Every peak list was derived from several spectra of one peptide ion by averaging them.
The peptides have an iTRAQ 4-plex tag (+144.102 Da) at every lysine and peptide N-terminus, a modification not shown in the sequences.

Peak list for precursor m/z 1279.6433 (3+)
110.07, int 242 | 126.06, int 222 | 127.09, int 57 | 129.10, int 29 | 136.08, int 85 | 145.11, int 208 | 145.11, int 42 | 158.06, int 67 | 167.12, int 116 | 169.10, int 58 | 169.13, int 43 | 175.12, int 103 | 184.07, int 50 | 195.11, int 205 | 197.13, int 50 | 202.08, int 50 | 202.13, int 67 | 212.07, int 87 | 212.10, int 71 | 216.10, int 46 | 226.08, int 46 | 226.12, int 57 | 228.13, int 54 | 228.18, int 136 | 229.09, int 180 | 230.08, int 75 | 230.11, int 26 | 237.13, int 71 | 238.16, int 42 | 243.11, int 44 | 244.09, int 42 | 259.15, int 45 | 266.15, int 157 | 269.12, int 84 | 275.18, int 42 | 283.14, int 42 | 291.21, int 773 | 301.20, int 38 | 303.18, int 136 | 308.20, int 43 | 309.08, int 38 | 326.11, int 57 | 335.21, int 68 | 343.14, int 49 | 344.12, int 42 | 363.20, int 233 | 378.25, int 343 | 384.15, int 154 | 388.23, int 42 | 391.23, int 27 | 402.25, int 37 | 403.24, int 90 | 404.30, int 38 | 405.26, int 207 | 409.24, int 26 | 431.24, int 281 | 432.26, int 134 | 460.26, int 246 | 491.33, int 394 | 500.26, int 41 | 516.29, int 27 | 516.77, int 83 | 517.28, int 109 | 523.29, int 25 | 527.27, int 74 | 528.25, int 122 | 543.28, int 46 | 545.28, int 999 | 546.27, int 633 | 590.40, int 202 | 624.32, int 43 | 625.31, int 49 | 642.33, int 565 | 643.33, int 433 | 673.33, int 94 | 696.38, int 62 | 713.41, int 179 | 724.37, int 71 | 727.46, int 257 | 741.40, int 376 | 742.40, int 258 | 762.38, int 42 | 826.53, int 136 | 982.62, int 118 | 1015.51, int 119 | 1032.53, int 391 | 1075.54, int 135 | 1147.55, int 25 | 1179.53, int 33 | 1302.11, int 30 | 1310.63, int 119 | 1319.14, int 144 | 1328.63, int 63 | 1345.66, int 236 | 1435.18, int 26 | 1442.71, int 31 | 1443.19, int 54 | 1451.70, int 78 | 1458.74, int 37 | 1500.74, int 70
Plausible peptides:
* GTQNPVPPPPAPPLTNNQGENNIPTDNRNNENK (0.99)
PTMs: only the fixed ones
Theoretical neutral mass: 3835.9081 Da
Explained intensity: 61%
Cleavages seen: 15 of 32
Protein: Uncharacterized protein MAL13P1.336 (MAL13P1.336, Q8ID39)
Position in protein: 250-282
Fragment annotation: 145.11 tag ion; 167.12 int. PP-CO; 169.10 int. PA; 169.13 int. PV-CO; 195.11 int. PP; 197.13 int. PV; 202.08 int. DN-CO; 202.13 b1; 212.10 int. NP; 216.10 int. TN; 226.08 int. EN-H2O; 228.13 int. NI; 229.09 int. NN; 230.08 int. DN; 230.11 int. TQ; 243.11 int. QN; 244.09 int. EN; 266.15 int. PPA; 275.18 a2; 291.21 y1; 303.18 b2; 308.20 int. PPL; 363.20 int. PPPA; 388.23 y2-NH3; 391.23 int. PVPP; 403.24 a3; 405.26 y2; 409.24 int. PPLT; 431.24 b3; 460.26 int. PPPPA; 516.29 y3-H2O; 516.77 y7++; 517.28 a4; 523.29 int. PPLTN; 527.27 b4-H2O; 528.25 b4-NH3; 545.28 b4; 624.32 b5-H2O; 625.31 b5-NH3; 642.33 b5; 643.33 b5 13C; 673.33 y10++; 713.41 a6; 724.37 b6-NH3; 741.40 b6; 742.40 b6 13C; 762.38 y5; 1147.55 y8; 1310.63 y22-NH3++; 1319.14 y22++; 1328.63 y10-NH3; 1345.66 y10; 1442.71 y25-H2O++; 1443.19 y25-NH3++; 1451.70 y25++; 1458.74 y11

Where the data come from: The sample originates from Plasmodium falciparum. The experiment used HCD for fragmentation.